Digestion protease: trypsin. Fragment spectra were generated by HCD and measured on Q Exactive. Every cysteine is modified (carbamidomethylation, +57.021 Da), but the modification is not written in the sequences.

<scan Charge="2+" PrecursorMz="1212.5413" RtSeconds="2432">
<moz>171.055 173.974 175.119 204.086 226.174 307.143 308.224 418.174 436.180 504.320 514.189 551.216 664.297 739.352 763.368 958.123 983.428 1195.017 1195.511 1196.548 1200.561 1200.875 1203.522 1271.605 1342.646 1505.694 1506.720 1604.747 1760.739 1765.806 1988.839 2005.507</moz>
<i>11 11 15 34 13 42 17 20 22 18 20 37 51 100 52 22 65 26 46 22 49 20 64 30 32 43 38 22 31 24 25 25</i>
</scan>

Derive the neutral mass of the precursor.
2423.068 Da; that is (m/z − 1.00728) times 2.

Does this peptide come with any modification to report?
No, nothing to report.

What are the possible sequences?
ESNSNQCVYAAHNSVVIDECK (99%)

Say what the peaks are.
y2 307.143, y3-H2O 418.174, y3 436.180, b5-H2O 514.189, y4 551.216, y5 664.297, y6 763.368, y10 1200.561, precursor-H2O++ 1203.522, y11 1271.605, y12 1342.646, y13 1505.694, y14 1604.747, b16 1760.739, b18 1988.839

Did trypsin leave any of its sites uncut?
Count: 0.

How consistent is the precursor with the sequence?
The calculated m/z equals 1212.5314; accordingly, the error equals +8.2 ppm.

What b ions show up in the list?
b16 and b18.